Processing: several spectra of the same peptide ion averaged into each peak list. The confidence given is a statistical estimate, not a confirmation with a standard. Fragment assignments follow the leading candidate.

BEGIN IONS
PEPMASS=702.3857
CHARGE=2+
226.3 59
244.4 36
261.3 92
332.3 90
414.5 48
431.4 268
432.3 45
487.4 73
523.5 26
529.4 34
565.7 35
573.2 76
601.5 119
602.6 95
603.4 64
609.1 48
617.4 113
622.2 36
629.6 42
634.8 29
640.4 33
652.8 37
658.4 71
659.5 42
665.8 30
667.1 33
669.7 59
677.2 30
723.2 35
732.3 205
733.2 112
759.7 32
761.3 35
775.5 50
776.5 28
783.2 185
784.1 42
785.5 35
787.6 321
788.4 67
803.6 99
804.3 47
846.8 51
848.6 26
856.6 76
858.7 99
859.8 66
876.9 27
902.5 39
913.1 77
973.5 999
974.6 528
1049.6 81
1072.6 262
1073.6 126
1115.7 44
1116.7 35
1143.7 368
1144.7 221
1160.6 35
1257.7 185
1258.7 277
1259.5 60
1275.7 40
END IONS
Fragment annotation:
- y2 +NK, 261.3
- y3 +A, 332.3
- y4 +V, 431.4
- y6 +AD, 617.4
- y8 +GE, 803.6
- y9 +V, 902.5
- y10 +F, 1049.6
- b5, 601.5
- b6 +G, 658.4
- b7 +E, 787.6
- b8 +A, 858.7
- b9 +D, 973.5
- b10 +V, 1072.6
- b11 +A, 1143.7
- b12 +N, 1257.7
- y5-NH3, 529.4
- y8-H2O, 785.5
- b6-H2O, 640.4
- a11, 1115.7
- y4+i, 432.3
- b7+i, 788.4
- b8+i, 859.8
- b9+i, 974.6
- b10+i, 1073.6
- b11+i, 1144.7
Possible peptides:
- VVRFVGEADVANK (prob. 0.99)
Mods: none | Monoisotopic mass: 1402.7569 Da | Share of listed intensity explained: 65% | Protein: Homoserine dehydrogenase (hom6, O94671) | Residues: 292-304

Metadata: Organism: Schizosaccharomyces pombe. Peptide fragmentation: CID. Fragment m/z values are accurate only to about 0.5.